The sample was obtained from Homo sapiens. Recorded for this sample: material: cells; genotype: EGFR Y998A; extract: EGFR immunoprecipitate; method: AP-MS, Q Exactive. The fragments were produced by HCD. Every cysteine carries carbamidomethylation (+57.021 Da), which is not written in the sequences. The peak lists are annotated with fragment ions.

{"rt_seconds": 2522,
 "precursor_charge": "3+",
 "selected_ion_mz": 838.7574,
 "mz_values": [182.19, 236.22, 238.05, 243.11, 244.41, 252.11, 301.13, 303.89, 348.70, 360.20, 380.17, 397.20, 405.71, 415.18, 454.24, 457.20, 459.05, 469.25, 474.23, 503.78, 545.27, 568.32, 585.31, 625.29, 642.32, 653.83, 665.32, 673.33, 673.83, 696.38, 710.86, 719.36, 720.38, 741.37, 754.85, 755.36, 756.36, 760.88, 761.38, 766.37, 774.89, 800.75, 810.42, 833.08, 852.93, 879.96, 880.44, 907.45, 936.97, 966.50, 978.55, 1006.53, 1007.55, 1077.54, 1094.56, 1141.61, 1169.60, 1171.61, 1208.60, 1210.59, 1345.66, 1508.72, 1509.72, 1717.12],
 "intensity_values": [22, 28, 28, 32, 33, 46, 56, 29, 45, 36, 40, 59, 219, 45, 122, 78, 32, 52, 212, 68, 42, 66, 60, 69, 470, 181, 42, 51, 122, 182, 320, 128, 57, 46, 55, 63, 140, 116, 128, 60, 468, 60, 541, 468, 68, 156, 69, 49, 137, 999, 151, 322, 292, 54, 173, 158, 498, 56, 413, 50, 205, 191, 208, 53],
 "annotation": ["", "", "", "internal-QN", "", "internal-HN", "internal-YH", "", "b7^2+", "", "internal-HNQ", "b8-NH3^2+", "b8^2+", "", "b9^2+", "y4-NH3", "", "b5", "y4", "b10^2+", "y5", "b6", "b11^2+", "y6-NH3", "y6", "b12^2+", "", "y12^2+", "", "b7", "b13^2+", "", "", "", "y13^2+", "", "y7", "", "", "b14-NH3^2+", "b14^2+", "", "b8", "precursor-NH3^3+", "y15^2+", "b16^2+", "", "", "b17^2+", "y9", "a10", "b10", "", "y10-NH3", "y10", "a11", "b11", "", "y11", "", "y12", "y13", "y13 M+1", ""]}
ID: RPAGSVQNPVYHNQPLNPAPSRD (very strong)
PTMs: none; Molecular formula: C108H168N36O34; Calculated mass: 2513.2524 Da; Precursor mass error: -0.8 ppm; Explained intensity: 83%; Taxon: Homo sapiens; Neutral mass: 2513.250 Da; Stretches of unproven order: R1-S5, P15-L16, P20-D23